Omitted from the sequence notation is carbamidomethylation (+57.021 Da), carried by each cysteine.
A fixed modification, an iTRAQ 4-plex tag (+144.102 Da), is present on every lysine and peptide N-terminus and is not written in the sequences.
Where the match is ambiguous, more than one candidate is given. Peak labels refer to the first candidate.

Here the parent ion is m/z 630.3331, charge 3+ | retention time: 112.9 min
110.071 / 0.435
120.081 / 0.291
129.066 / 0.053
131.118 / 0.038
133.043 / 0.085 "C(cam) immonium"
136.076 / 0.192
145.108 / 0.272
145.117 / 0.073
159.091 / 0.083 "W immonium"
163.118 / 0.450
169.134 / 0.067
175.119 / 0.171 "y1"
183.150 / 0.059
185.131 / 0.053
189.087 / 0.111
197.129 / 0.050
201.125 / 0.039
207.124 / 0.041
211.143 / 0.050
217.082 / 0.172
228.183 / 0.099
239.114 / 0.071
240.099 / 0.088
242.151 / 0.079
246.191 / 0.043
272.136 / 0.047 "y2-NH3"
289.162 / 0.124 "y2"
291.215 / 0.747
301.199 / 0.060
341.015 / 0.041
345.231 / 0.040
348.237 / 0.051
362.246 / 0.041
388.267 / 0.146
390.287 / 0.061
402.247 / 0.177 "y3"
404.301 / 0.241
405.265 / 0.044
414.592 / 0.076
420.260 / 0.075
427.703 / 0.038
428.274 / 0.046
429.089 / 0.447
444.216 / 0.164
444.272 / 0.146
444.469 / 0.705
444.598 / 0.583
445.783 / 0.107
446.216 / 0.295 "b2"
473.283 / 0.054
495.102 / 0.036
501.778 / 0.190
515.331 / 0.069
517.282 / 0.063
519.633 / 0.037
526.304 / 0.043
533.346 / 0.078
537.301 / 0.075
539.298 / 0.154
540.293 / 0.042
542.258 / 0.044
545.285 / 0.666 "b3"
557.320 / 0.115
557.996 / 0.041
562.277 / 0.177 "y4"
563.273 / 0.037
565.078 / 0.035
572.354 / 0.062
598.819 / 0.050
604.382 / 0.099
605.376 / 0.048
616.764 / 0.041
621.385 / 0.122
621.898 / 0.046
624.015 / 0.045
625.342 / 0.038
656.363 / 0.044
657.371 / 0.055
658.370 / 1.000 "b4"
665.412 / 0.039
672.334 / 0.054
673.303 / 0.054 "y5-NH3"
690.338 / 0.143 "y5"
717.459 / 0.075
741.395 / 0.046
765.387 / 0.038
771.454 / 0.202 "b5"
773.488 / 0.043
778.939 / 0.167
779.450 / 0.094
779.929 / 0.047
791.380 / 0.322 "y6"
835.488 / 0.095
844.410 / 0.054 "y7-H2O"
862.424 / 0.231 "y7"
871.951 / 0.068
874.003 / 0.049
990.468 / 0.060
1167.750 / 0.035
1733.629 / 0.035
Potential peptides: {"WDVLIQQATQCLNR": "99%"}
Mods: only the fixed ones | Calculated monoisotopic mass: 1887.9747 Da | Precursor error: +1.5 ppm | Cleavages seen: 11 of 13 | From protein: Heterogeneous nuclear ribonucleoprotein U-like protein 1 (HNRNPUL1, Q9BUJ2) | Protein positions: 477-490 | Order not fixed by the main ion series: W1-D2

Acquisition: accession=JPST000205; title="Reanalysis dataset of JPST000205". In terms of species, the sample is from Homo sapiens. iTRAQ 4-plex labelled peptides from HCT116 clones, SCX fractionation, reversed-phase LC-MS/MS on LTQ Orbitrap Velos with HCD (and CID) fragmentation. Sample details: strain: HCT116; material: cells; health: colorectal cancer; itraq mix: metastatic clone (116, 117) vs non-metastatic parent clone (114, 115). Protease for the digest: trypsin. The peptides were measured on LTQ Orbitrap Velos.